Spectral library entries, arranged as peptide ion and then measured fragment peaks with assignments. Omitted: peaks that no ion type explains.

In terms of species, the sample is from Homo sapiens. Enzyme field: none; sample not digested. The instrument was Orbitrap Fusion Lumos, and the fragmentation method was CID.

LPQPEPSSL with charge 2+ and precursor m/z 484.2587
201.1229	3	y(2)-H2O
219.1336	6	y(2)
339.2025	4	b(3)
385.2067	3	y(4)-H2O
403.2178	85	y(4)
565.2970	100	b(5)
629.3135	7	y(6)
749.3819	12	b(7)
818.4020	8	b(8)-H2O
836.4149	21	b(8)
Confidence in the match: 0.95